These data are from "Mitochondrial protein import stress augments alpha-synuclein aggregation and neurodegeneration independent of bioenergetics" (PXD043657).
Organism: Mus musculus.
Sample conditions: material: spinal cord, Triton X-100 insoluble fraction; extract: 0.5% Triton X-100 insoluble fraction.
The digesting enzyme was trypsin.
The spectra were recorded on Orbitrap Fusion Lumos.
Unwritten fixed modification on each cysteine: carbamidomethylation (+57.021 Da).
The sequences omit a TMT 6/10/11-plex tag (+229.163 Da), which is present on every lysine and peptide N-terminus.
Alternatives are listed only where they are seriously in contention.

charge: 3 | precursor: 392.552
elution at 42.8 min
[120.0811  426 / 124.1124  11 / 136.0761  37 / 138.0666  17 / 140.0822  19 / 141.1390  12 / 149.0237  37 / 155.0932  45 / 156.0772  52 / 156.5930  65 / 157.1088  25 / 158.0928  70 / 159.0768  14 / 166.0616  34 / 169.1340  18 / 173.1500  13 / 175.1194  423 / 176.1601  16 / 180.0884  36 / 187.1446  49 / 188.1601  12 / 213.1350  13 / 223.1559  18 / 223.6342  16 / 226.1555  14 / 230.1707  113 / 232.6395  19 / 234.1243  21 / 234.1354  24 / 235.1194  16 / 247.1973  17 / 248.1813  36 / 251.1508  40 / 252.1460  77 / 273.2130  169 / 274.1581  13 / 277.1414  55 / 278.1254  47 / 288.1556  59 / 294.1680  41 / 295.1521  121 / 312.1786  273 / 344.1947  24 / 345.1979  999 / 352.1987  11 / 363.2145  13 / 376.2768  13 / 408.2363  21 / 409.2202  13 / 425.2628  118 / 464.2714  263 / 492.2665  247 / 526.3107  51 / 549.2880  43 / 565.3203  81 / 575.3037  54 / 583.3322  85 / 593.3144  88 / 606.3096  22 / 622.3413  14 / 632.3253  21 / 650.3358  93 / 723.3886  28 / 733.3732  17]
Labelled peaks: y(1) +R at 175.1194, y(2) +H at 312.1786, y(2)(2+) at 156.5930, y(3) +I at 425.2628, y(3)(2+) at 213.1350, y(4) +T at 526.3107, y(5) +G at 583.3322, b(1) +D at 345.1979, b(2) +F at 492.2665, b(3) +T at 593.3144, b(4) +G at 650.3358, y(1)-H2O at 157.1088, y(1)-NH3 at 158.0928, y(2)-H2O at 294.1680, y(2)-NH3 at 295.1521, y(3)-NH3 at 408.2363, b(3)-H2O at 575.3037, b(4)-H2O at 632.3253, b(5)-H2O at 733.3732, a(2) at 464.2714, a(3) at 565.3203, a(4) at 622.3413, int TG at 159.0768, int IH-CO at 223.1559, int IH at 251.1508, int TIH at 352.1987, int GTIH at 409.2202, immonium F at 120.0811, cleaved tag at 230.1707
ID: DFTGTIHR [99%]
Modifications: only the fixed ones | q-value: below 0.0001 | Source protein: Potassium voltage-gated channel subfamily A member 1 (Kcna1, P16388)